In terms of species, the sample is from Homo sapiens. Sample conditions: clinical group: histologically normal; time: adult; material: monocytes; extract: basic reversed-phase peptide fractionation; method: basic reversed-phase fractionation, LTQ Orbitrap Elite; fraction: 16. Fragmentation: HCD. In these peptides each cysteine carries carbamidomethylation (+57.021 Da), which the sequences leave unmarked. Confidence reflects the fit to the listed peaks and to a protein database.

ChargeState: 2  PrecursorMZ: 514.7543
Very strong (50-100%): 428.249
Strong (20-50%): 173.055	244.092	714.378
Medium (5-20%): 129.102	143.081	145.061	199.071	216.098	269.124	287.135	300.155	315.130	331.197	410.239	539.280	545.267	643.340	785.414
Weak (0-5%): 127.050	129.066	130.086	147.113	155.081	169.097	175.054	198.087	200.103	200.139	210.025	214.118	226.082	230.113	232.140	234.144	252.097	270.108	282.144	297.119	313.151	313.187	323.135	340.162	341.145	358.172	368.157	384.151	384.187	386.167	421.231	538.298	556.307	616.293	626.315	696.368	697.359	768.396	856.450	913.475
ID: N(+0.98)GAAASQPPSK (99%)
Calculated monoisotopic mass: 1027.4934 Da | Mass error: +0.6 ppm | Share of listed intensity explained: 84% | Cleavages seen: 10 of 10 | Protein: Splicing factor 3B subunit 1 (SF3B1, O75533) | Protein positions: 185-195 | Protein's organism: Homo sapiens
Labelled peaks:
internal GA: 129.066
y1-18: 129.102
y1-17: 130.086
internal AA: 143.081
a2: 145.061
y1: 147.113
b2: 173.055
internal GAA: 200.103
internal AAA: 214.118
a3: 216.098
b3-18: 226.082
internal AAS: 230.113
y2: 234.144
b3: 244.092
internal PPS: 282.144
a4: 287.135
b4-18: 297.119
internal SQP: 313.151
y3-18: 313.187
b4: 315.130
y3: 331.197
a5: 358.172
b5-18: 368.157
internal ASQP: 384.187
b5: 386.167
y4-18: 410.239
y4: 428.249
y5-18: 538.298
y5-17: 539.280
y5: 556.307
y6-17: 626.315
y6: 643.340
y7-18: 696.368
y7: 714.378
y8: 785.414
y9: 856.450
y10: 913.475